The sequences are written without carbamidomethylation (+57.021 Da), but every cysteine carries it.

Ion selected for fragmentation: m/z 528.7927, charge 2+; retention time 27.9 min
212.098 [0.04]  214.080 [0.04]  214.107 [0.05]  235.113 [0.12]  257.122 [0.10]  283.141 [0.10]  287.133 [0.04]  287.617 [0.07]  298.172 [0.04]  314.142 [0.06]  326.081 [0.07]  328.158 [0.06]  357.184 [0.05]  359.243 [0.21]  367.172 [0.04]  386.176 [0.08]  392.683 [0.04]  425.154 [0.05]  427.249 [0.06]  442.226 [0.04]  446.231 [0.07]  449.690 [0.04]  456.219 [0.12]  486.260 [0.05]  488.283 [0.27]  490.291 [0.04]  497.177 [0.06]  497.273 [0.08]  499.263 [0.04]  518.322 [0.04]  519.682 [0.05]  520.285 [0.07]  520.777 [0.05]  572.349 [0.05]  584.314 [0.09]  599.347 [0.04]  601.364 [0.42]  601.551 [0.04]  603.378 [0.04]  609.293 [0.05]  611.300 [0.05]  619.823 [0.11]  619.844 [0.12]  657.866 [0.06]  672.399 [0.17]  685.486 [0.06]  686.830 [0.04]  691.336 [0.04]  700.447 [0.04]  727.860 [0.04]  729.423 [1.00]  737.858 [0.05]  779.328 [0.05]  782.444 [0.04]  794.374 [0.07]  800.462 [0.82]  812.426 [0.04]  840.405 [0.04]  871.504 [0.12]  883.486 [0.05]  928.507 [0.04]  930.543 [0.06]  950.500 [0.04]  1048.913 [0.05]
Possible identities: {"AGGAAGALEIAR": "99%"}
Modified residues: none | Chemical formula: C44H77N15O15 | Error: -1.4 ppm | Explained intensity: 56% | Bonds covered: 8 of 11 | Protein match: Diguanylate receptor protein dgrA (dgrA, A0A0H3C8I1) | Protein positions: 95-106 | Protein's organism: Caulobacter vibrioides | Observed mass: 1055.571 Da
Peaks accounted for:
| m/z | ion |
|---|---|
| 257.122 | b4+ |
| 328.158 | b5+ |
| 359.243 | y3+ |
| 367.172 | b6-H2O+ |
| 427.249 | y9-H2O++ |
| 456.219 | b7+ |
| 488.283 | y4+ |
| 520.285 | precursor-NH3++ |
| 601.364 | y5+ |
| 672.399 | y6+ |
| 729.423 | y7+ |
| 782.444 | y8-H2O+ |
| 800.462 | y8+ |
| 871.504 | y9+ |
| 928.507 | y10+ |

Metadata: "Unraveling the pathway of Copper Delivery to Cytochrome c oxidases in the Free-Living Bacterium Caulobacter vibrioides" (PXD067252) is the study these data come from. The sample is from Caulobacter vibrioides NA1000. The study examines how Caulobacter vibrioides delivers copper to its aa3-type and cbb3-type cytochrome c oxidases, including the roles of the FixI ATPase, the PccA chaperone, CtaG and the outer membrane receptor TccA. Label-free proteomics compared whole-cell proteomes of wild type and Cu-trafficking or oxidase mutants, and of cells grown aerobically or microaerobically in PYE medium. Experimental condition: strain: NA1000; material: whole cells. The peptides result from digestion with trypsin. Instrument used: timsTOF Pro.